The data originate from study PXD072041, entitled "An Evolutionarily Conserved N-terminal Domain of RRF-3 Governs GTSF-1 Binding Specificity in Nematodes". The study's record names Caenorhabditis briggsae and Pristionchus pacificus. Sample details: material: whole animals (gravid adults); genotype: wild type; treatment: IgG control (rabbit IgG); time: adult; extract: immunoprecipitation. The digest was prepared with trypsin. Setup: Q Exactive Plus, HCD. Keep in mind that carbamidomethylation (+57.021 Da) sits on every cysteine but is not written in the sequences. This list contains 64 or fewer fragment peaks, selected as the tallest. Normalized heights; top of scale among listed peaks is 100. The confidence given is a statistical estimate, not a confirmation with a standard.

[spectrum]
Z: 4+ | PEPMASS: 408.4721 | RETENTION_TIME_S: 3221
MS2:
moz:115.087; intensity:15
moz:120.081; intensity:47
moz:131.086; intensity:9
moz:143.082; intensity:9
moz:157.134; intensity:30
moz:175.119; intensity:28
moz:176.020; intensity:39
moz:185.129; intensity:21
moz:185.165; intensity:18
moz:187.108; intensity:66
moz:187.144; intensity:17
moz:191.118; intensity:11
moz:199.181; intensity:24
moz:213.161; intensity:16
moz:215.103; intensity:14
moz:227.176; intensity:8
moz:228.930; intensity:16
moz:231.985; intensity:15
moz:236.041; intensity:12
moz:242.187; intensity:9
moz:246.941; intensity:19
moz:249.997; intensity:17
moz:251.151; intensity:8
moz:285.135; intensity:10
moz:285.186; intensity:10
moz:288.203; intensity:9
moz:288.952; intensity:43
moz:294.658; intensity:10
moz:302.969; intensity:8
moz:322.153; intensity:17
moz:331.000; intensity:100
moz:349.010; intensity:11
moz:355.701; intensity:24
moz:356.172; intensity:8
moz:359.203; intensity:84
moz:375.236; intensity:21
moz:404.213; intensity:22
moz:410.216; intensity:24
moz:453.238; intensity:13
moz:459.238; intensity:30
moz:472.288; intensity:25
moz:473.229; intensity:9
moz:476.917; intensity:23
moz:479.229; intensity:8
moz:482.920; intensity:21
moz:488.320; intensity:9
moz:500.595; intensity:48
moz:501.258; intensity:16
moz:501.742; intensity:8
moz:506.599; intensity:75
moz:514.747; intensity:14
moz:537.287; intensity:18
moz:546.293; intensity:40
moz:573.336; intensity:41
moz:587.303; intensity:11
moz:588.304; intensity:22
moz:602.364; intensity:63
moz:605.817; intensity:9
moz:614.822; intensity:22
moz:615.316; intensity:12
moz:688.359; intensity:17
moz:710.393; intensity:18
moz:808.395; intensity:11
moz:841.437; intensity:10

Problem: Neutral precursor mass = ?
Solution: Neutral mass: 1629.859 Da; formula: (m/z − 1.00728) × 4.

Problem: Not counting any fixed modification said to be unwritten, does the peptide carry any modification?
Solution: No, none to report.

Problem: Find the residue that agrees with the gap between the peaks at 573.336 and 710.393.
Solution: Here the gap is 137.057, a match for histidine (H) with its residue mass of 137.059.

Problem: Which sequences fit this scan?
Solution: IAAFHHLMHTLPSR
ID confidence: 99%

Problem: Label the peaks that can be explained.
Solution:
m/z 115.087: internal AA-CO
m/z 120.081: imm F
m/z 143.082: internal AA
m/z 157.134: a2
m/z 175.119: y1
m/z 185.129: b2
m/z 251.151: internal HL
m/z 285.135: internal FH
m/z 355.701: y6++
m/z 356.172: internal AFH
m/z 359.203: y3
m/z 404.213: precursor-NH3++++
m/z 410.216: y10+++
m/z 459.238: y11+++
m/z 472.288: y4
m/z 482.920: y12+++
m/z 506.599: y13+++
m/z 537.287: y9-H2O++
m/z 546.293: y9++
m/z 573.336: y5
m/z 605.817: y10-H2O++
m/z 614.822: y10++
m/z 688.359: y11++
m/z 710.393: y6
m/z 841.437: y7

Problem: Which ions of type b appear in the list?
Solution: b2.

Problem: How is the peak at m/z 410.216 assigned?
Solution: m/z 410.216: y10+++, the last 10 residues (HHLMHTLPSR), charge 3+.

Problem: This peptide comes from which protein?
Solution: Uncharacterized protein (WBGene00094952, A0A2A6BJL2, Pristionchus pacificus), residues 760 to 773 (not unique: other genes encoding it, 1).

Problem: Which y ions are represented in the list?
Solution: y1, y3, y4, y5, y6, y7, y9, y10, y11, y12 and y13.